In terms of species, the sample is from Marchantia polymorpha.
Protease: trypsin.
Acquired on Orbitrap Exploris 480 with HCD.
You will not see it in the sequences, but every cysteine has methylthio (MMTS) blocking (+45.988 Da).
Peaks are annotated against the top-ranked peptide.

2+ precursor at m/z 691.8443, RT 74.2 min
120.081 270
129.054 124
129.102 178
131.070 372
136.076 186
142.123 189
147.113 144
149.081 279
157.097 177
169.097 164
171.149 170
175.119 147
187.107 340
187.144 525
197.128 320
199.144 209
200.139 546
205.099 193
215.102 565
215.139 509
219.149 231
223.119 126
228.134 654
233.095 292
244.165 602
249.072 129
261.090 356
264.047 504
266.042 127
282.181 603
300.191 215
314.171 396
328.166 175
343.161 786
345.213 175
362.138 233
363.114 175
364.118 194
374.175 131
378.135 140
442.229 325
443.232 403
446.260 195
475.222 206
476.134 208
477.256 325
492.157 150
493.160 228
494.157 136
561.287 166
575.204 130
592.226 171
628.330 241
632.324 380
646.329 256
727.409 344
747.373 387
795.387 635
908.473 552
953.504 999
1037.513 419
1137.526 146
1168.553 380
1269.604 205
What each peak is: 147.113 -> y_1, 244.165 -> y_2, 345.213 -> y_3, 446.260 -> y_4, 561.287 -> y_5, 632.324 -> y_6, 795.387 -> y_7, 908.473 -> y_8, 1037.513 -> y_9, 1168.553 -> y_10, 1269.604 -> y_11, 215.139 -> b_2, 475.222 -> b_4, 129.102 -> y_1-H2O, 197.128 -> b_2-H2O, 328.166 -> b_3-H2O, 187.144 -> a_2, 362.138 -> int TME, 374.175 -> int MEL, 136.076 -> imm Y
Sequences that fit:
* ITMELYADTTPK (prob. 0.99)
Mods: none
Monoisotopic mass: 1381.6799 Da
Error: -4.2 ppm
Intensity explained: 32%
Cleavages seen: 11 of 11
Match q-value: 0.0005
Organism: Marchantia polymorpha
Observed mass: 1381.674 Da
Residues the ladder does not order: none